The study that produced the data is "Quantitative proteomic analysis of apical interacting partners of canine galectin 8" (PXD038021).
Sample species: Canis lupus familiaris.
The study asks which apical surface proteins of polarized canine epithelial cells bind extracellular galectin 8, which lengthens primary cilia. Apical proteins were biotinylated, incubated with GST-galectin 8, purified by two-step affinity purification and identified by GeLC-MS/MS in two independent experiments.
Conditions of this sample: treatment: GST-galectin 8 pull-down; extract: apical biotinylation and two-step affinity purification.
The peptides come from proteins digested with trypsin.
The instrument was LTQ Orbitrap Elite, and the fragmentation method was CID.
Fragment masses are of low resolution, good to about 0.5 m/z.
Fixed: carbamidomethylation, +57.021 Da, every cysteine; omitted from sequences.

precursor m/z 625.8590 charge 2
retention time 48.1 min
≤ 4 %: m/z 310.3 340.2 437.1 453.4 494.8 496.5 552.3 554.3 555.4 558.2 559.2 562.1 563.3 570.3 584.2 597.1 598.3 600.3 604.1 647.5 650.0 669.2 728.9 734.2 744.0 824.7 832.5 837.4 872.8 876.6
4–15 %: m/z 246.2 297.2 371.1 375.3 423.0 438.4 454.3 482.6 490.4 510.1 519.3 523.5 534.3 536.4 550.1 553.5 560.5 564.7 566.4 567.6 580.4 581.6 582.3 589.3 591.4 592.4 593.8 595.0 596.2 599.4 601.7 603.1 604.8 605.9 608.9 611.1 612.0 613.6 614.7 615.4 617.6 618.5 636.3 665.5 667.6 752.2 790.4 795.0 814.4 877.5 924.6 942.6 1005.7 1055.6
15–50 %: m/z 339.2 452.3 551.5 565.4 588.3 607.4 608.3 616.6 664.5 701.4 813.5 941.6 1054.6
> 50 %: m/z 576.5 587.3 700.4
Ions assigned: 587.3 y5, 576.5 y10++, 700.4 y6, 813.5 y7, 941.6 y8, 588.3 y5 M+1, 664.5 b6, 551.5 b5, 701.4 y6 M+1, 1054.6 y9, 814.4 y7 M+1, 375.3 y3, 567.6 y10-H2O++, 942.6 y8 M+1, 1055.6 y9 M+1, 438.4 b4, 665.5 b6 M+1, 246.2 y2, 1005.7 b9, 490.4 y4, 647.5 b6-NH3, 310.3 b3, 876.6 b8, 552.3 b5 M+1, 570.3 y5-NH3
Proposed peptide: VPLQLLPDEAR
Conf.: almost certain
Formula: C56H95N15O17 | Error: +0.3 ppm | Matched intensity: 51% | Cleavages seen: 9 of 10 | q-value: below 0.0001 | From protein: NADH dehydrogenase [ubiquinone] 1 subunit C2 (NDUFC2, A0A8C0RQT3) | Observed mass: 1249.703 Da